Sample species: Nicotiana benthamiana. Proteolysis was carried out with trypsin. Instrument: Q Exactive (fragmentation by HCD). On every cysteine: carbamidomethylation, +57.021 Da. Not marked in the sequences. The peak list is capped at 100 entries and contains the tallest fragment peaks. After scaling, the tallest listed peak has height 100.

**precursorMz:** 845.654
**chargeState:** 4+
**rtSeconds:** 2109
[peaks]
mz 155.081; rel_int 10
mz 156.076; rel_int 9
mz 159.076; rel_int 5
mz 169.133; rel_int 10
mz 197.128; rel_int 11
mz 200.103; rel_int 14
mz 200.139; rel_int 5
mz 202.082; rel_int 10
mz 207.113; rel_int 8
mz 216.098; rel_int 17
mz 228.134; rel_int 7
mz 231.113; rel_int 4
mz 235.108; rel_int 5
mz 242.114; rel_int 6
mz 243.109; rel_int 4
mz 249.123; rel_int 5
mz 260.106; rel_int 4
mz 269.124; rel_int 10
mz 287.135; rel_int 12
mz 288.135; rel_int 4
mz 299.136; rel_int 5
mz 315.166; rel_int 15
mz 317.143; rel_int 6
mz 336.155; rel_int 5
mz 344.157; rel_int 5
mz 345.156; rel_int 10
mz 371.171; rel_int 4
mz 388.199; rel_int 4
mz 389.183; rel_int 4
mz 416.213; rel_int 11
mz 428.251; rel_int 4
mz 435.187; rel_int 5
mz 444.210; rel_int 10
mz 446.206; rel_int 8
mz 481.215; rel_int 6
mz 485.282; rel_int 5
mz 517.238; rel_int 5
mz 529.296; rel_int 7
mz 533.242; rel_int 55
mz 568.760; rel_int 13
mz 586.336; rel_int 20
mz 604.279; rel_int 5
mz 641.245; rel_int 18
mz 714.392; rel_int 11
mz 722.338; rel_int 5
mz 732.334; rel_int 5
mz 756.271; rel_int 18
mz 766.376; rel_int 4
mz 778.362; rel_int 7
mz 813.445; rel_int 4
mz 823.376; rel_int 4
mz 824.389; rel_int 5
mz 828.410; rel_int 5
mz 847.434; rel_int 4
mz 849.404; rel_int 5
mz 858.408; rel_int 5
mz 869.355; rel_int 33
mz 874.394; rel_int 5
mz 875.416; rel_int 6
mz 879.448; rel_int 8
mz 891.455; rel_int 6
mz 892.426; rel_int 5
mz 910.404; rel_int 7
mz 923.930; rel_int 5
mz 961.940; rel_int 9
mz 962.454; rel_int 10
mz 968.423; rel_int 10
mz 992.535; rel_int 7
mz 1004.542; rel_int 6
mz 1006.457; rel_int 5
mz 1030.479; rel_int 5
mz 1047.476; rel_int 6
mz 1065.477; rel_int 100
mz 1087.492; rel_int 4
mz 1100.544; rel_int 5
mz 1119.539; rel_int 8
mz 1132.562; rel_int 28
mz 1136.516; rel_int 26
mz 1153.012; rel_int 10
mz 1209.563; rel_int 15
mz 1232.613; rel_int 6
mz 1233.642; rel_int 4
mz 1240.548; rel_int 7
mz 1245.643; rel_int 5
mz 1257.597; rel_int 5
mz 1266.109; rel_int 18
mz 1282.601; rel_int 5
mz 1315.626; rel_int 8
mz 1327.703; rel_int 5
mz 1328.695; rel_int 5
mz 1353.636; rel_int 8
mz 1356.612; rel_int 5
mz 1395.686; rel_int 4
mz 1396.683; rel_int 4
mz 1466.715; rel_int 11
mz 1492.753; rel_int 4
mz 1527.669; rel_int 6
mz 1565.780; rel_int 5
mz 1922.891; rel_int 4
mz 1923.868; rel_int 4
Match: GAASFTSQVIIMNHPGQIGNGYAPVLDCHTSH
Certainty: confident
Mods: only the fixed ones | Calculated monoisotopic mass: 3378.5874 Da | Explained intensity: 64% | Cleavages seen: 21 of 31 | Measured neutral mass: 3378.587 Da | Cleavage: one end was not made by the enzyme | Order not shown by the fragments: G1-A3, F5-Q8, P15-I18, G19-N20, G21-Y22
What each peak is:
155.081,int. PG
156.076,y1
159.076,int. AS
169.133,int. PV-CO
197.128,int. PV
200.103,b3
200.139,int. QV-CO
207.113,int. SF-CO
216.098,int. SQ
228.134,int. QV
231.113,int. FT-H2O
235.108,int. SF
243.109,y2
249.123,int. FT
269.124,b4-H2O
287.135,b4
299.136,int. TSQ-H2O
315.166,int. SQV
317.143,int. TSQ
336.155,int. SFT
344.157,y3
389.183,int. GYAP
416.213,int. TSQV
428.251,int. SQVI
435.187,y7²⁺
481.215,y4
517.238,b6-H2O
533.242,y9²⁺
568.760,y10²⁺
604.279,b7-H2O
641.245,y5
732.334,b8-H2O
756.271,y6
849.404,b9
869.355,y7
961.940,y18²⁺
968.423,y8
1030.479,y19²⁺
1047.476,y9-H2O
1065.477,y9
1087.492,y20²⁺
1136.516,y10
1153.012,y21²⁺
1209.563,y22²⁺
1257.597,y23-NH3²⁺
1266.109,y23²⁺
1315.626,y24²⁺
1356.612,y12
1527.669,y14
1922.891,y18